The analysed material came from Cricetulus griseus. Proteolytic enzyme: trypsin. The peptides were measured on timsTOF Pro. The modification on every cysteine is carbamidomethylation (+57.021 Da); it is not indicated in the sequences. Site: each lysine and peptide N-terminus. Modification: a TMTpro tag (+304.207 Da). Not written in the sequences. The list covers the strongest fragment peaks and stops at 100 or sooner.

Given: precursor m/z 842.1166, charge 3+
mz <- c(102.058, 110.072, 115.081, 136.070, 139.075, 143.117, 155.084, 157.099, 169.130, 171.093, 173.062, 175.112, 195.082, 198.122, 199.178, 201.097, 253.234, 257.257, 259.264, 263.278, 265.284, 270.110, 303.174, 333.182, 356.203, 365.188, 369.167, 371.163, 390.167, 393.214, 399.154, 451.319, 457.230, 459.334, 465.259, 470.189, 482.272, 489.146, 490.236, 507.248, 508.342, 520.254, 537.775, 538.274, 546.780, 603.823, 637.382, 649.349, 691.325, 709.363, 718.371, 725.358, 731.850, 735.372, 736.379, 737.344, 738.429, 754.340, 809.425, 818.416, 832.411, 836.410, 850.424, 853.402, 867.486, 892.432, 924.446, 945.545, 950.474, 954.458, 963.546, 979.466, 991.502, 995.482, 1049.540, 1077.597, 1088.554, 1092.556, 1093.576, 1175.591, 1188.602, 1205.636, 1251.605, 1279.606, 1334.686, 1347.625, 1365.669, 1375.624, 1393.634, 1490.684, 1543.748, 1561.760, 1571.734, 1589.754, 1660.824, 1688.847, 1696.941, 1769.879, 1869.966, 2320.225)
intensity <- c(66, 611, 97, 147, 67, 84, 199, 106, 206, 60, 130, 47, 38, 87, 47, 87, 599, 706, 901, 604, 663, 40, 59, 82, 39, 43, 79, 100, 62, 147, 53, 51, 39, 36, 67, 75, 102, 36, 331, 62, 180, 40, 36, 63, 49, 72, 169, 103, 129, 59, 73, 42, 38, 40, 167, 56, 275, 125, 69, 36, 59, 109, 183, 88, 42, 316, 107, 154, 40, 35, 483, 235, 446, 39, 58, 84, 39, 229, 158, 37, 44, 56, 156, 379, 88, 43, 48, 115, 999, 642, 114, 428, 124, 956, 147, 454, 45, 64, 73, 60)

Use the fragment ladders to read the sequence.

Precursor (3+) at m/z 842.1166: neutral mass 2523.328 Da.

y ions, from the C-terminus, starting at water plus a proton (19.018):
y1 451.319: +432.301 = K(+304.21)
y2 508.342: +57.023 = G
y3 637.382: +129.040 = E
y4 738.429: +101.047 = T
y6 963.546: +225.117 = a gap that may be P + Q (this step gives no order)
y7 1077.597: +114.051 = N
Delta (MH+ - last y): 1446.74 = residues left unassigned

The b series goes from the N-terminus, and its starting value is a proton (1.007):
b(n) 649.349: +648.342 = residues left unassigned
b(n) 736.379: +87.030 = S
b(n) 850.424: +114.045 = N
b(n) 979.466: +129.042 = E
b(n) 1092.556: +113.090 = L/I
b(n) 1205.636: +113.080 = L/I
b(n) 1334.686: +129.050 = E

Across the two ladders, b 1334.686 to the complement of y 1077.597: 113.06 = L/I

Combined: [648.342]SNELLELN[225.117]TEGK. These steps give only the mass of each gap. Each L may be isoleucine.

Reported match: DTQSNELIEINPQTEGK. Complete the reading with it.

648.342 Da is [TMTpro]-DTQ, whose residues add up to 648.340.
225.117 Da is PQ, whose residues add up to 225.111.
The peptide's calculated mass is 2523.331 Da.

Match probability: 99%
Assignments:
963.546 y6
738.429 y4
979.466 b6
1092.556 b7
850.424 b5
508.342 y2
637.382 y3
736.379 b4
945.545 y6-H2O
649.349 b3
482.272 y6++
1334.686 b9
1077.597 y7
718.371 b4-H2O
1869.966 b14-H2O
1769.879 b13-NH3
832.411 b5-H2O
1205.636 b8
451.319 y1
1188.602 b8-NH3